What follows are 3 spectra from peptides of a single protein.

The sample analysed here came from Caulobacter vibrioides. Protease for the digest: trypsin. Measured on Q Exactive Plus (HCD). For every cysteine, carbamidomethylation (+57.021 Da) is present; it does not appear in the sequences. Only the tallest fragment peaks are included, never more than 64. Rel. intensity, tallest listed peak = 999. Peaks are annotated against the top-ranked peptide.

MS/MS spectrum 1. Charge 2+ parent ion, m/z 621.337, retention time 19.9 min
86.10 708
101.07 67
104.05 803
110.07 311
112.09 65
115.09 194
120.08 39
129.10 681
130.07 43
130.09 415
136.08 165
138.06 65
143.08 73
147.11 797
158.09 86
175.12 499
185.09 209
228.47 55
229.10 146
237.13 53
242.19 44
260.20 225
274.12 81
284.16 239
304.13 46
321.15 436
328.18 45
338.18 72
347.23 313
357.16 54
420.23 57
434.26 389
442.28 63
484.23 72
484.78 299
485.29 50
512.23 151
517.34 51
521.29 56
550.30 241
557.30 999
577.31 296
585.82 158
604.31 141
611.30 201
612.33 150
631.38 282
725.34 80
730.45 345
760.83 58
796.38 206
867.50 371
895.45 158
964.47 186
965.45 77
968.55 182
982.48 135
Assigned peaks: 147.11 (y1 +K), 260.20 (y2 +I), 347.23 (y3 +S), 517.34 (y5 +AV), 631.38 (y6 +N), 730.45 (y7 +V), 867.50 (y8 +H), 434.26 (y8^2+), 968.55 (y9 +T), 484.78 (y9^2+), 550.30 (y10^2+ +M), 585.82 (y11^2+ +A), 143.08 (b2 +AA), 274.12 (b3 +M), 512.23 (b5 +TH), 611.30 (b6 +V), 725.34 (b7 +N), 796.38 (b8 +A), 895.45 (b9 +V), 982.48 (b10 +S), 129.10 (y1-H2O), 130.09 (y1-NH3), 242.19 (y2-H2O), 577.31 (y11-NH3^2+), 357.16 (b4-H2O), 964.47 (b10-H2O), 965.45 (b10-NH3), 115.09 (a2), 484.23 (a5), 612.33 (precursor-H2O^2+), 237.13 (int. HV), 304.13 (int. AMT), 338.18 (int. THV), 86.10 (immonium L/I), 104.05 (immonium M), 110.07 (immonium H)
Putative IDs:
1. AAMTHVNAVSIK (confident)

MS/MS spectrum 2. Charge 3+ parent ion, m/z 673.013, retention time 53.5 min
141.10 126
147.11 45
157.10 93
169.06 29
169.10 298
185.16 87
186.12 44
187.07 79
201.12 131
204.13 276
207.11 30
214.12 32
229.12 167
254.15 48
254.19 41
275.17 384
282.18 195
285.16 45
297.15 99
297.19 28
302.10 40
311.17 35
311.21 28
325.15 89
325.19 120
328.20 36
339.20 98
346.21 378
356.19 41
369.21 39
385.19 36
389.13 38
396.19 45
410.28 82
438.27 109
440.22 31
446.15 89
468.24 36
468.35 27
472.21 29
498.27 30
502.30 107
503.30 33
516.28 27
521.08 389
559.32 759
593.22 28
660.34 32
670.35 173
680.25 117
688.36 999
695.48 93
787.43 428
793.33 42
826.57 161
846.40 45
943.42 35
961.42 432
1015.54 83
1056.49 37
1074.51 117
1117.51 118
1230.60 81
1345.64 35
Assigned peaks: 147.11 (y1 +K), 204.13 (y2 +G), 275.17 (y3 +A), 346.21 (y4 +A), 502.30 (y6 +GV), 559.32 (y7 +G), 688.36 (y8 +E), 787.43 (y9 +V), 1015.54 (y11 +DL), 157.10 (b2 +GV), 254.15 (b3 +P), 325.19 (b4 +A), 438.27 (b5 +I), 1117.51 (b12), 1230.60 (b13 +L), 186.12 (y2-H2O), 328.20 (y4-H2O), 670.35 (y8-H2O), 410.28 (a5), 141.10 (int. PA-CO), 169.06 (int. GE-H2O), 169.10 (int. PA), 187.07 (int. GE), 201.12 (int. IS), 214.12 (int. GGV), 229.12 (int. DL), 282.18 (int. PAI), 285.16 (int. GGVA), 302.10 (int. GED), 369.21 (int. PAIS), 389.13 (int. SGED), 516.28 (int. PAISF)
Putative IDs:
1. GVPAISFGSGEDLVEGGVAAGK (confident)

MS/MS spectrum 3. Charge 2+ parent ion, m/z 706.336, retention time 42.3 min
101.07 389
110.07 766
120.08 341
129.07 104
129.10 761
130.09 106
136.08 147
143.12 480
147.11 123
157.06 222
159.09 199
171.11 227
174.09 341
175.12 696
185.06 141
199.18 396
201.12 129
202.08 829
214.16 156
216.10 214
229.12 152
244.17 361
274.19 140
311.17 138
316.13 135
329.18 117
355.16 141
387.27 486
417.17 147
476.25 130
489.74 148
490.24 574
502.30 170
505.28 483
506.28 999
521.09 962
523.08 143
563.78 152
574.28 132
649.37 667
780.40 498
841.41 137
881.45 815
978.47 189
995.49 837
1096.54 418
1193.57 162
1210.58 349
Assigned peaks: 175.12 (y1 +R), 274.19 (y2 +V), 387.27 (y3 +I), 502.30 (y4 +D), 649.37 (y5 +F), 780.40 (y6 +M), 881.45 (y7 +T), 995.49 (y8 +N), 1096.54 (y9 +T), 1210.58 (y10 +N), 202.08 (b2 +NS), 316.13 (b3 +N), 417.17 (b4 +T), 978.47 (y8-NH3), 489.74 (y8-NH3^2+), 1193.57 (y10-NH3), 185.06 (b2-NH3), 174.09 (a2), 201.12 (int. DI-CO), 216.10 (int. NT), 229.12 (int. DI), 120.08 (immonium F)
Putative IDs:
1. NSNTNTMFDIVR (confident)

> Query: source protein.
M28-family zinc peptidase (CCNA_03205, A0A0H3CE84).

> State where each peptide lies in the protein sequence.
AAMTHVNAVSIK (119-130), NSNTNTMFDIVR (221-232), GVPAISFGSGEDLVEGGVAAGK (461-482).

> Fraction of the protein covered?
That is 46 of 550 residues, so 8%.